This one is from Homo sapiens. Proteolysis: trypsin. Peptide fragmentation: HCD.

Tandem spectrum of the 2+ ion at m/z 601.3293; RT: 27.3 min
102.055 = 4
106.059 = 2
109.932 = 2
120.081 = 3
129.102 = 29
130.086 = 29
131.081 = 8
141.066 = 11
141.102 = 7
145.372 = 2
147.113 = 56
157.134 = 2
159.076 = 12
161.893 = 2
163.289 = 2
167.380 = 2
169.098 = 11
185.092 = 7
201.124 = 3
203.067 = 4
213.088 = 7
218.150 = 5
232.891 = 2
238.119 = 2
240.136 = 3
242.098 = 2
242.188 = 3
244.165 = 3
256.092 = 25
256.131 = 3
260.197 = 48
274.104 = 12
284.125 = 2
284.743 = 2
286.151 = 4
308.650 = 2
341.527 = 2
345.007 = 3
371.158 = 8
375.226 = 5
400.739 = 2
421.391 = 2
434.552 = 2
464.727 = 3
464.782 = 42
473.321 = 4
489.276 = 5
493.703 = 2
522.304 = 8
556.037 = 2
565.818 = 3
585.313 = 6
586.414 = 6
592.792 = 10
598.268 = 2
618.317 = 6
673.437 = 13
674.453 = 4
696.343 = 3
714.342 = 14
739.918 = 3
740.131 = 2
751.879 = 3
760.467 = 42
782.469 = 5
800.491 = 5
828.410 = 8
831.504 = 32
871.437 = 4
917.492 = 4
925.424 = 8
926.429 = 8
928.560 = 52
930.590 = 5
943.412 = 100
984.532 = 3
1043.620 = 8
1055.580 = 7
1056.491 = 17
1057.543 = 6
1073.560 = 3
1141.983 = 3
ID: ASDPASSLRVAK
Confidence in the match: 99%
Calculated monoisotopic mass: 1200.6463 Da
Matched intensity: 53%
Source protein: RalBP1-associated Eps domain-containing protein 1 (REPS1, Q96D71)
Position in protein: 661-672
Species: Homo sapiens
Measured neutral mass: 1200.644 Da
Residues whose order the peaks leave open: S7-L8, R9-V10
Ion assignments: 147.113 -> y1 | 928.560 -> y9 | 464.782 -> y9^2 | 760.467 -> y7 | 831.504 -> y8 | 129.102 -> y1-H2O | 130.086 -> y1-NH3 | 256.092 -> b3-H2O | 673.437 -> y6 | 274.104 -> b3 | 159.076 -> b2 | 141.066 -> b2-H2O | 169.098 -> PA internal | 371.158 -> b4 | 131.081 -> a2 | 213.088 -> DP internal | 185.092 -> DP-CO internal | 141.102 -> PA-CO internal | 218.150 -> y2 | 473.321 -> y4 | 203.067 -> SD internal | 256.131 -> PAS internal | 565.818 -> y11^2 | 201.124 -> y2-NH3 | 284.125 -> DPA internal | 238.119 -> PAS-H2O internal